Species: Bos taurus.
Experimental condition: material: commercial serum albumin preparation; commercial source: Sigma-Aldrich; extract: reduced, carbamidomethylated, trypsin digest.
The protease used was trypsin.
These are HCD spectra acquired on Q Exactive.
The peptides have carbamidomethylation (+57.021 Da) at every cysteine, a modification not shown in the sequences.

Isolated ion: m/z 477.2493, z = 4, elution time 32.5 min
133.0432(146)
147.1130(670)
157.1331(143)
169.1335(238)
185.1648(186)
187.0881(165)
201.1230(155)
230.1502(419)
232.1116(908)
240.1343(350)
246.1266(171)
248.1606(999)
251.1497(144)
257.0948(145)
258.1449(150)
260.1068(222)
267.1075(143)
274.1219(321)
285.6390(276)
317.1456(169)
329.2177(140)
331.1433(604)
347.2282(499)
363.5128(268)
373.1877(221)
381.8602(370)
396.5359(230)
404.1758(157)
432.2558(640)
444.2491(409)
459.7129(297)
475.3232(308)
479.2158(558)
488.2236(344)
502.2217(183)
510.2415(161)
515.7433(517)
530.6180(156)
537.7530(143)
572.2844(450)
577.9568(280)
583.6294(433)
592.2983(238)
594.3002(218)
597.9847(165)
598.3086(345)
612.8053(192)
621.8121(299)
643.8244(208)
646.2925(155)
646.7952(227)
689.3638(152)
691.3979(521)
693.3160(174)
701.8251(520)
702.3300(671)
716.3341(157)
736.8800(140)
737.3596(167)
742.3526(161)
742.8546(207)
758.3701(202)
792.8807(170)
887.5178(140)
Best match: LCVLHEKTPVSEKVTK and a calcium ion in place of two protons (+37.947 Da), position not fixed by the fragments
Chance of being right: 90%
Protein match: Albumin (ALB, P02769); Organism: Bos taurus; Neutral mass: 1904.968 Da
Annotated peaks:
m/z 133.0432: immonium C(cam)
m/z 147.1130: y1
m/z 230.1502: y2-H2O
m/z 246.1266: a2
m/z 248.1606: y2
m/z 274.1219: b2
m/z 329.2177: y3-H2O
m/z 347.2282: y3
m/z 373.1877: b3
m/z 459.7129: b7^2
m/z 475.3232: y4
m/z 510.2415: b8^2
m/z 598.3086: y15^3
m/z 691.3979: y6
m/z 716.3341: b12^2
m/z 887.5178: y8